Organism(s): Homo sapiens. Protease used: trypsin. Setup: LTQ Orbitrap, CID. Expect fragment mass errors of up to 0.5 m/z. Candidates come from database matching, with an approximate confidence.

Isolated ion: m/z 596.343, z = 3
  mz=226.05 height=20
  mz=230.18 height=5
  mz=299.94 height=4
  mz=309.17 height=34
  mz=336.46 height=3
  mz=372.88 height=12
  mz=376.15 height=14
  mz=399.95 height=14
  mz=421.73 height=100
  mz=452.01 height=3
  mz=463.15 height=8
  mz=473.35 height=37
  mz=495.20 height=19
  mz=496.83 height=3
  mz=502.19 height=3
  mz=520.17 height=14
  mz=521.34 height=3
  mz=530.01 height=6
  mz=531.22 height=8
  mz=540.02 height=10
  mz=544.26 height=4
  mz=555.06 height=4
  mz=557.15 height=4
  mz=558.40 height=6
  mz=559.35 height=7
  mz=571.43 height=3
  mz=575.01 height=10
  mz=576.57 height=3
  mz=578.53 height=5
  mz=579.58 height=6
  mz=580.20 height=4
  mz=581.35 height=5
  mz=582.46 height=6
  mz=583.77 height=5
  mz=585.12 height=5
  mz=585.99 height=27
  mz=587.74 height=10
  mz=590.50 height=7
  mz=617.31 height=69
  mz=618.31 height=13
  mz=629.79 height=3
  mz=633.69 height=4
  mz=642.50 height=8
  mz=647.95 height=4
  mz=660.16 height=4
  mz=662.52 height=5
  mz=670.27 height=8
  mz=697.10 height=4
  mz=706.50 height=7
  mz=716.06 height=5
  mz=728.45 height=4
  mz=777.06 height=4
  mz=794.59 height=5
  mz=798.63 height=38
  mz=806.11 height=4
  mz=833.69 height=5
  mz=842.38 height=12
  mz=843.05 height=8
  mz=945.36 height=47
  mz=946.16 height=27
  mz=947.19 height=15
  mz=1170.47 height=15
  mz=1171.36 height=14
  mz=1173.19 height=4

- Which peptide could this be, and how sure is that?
  [TMT6plex]-NNVLQFPQPGSK[TMT6plex], probability 99%

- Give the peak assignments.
  y4++ (309.17) | y1 (376.15) | y6++ (421.73) | y2 (463.15) | b6++ (473.35) | y7++ (495.20) | y3-H2O (502.19) | y3 (520.17) | y3 13C (521.34) | b3 (557.15) | y8++ (559.35) | b8++ (585.99) | y4 (617.31) | y4 13C (618.31) | b4 (670.27) | y6 (842.38) | b6 (945.36) | b6 13C (946.16) | b8 (1170.47) | b8 13C (1171.36)

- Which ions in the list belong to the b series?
  b3, b4, b6 and b8.

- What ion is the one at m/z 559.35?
  m/z 559.35 is identified as y8++, representing the last 8 residues (QFPQPGSK), charge 2+.